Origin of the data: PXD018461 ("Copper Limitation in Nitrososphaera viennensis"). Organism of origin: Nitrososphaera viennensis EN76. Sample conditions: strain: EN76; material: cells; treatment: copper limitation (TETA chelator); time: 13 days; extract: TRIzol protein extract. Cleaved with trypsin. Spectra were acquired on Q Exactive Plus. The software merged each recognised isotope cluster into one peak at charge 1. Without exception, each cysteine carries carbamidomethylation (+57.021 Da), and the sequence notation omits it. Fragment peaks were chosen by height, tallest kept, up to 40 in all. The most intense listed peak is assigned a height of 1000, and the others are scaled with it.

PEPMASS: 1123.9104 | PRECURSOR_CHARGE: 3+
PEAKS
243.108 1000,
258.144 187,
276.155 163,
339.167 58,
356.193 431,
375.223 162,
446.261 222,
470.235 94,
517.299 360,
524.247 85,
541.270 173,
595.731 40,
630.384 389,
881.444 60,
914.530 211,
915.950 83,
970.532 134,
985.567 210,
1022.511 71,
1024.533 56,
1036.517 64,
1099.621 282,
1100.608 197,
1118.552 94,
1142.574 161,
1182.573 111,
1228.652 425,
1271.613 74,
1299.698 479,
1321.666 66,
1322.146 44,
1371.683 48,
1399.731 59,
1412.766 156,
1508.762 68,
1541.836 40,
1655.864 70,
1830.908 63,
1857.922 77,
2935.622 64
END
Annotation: 276.155 y2 +EK | 375.223 y3 +V | 446.261 y4 +A | 517.299 y5 +A | 630.384 y6 +I | 914.530 y9 +NAV | 985.567 y10 +A | 1099.621 y11 +N | 1228.652 y12 +E | 1299.698 y13 +A | 1412.766 y14 +L | 1655.864 y16 +DQ | 1857.922 y18 +SD | 243.108 b2 +NQ | 356.193 b3 +L | 470.235 b4 +N | 541.270 b5 +A | 970.532 b9 | 1142.574 b11 +GD | 1271.613 b12 +E | 1399.731 b13 +K | 258.144 y2-H2O | 339.167 b3-NH3 | 524.247 b5-NH3
Best match: NQLNASTKIGDEKLSDDQLAENANAVIAAVEK - 99%
Modifications: none
Elemental formula: C141H237N41O54
Calculated mass: 3368.7060 Da
From protein: Large ribosomal subunit protein uL1 (rpl1p, A0A060HL59)
Position in protein: 168-199
Taxon: Nitrososphaera viennensis
Stretches of unproven order: N1-Q2, S6-I9, G10-D11, S15-D16, D17-Q18, N24-V26, E31-K32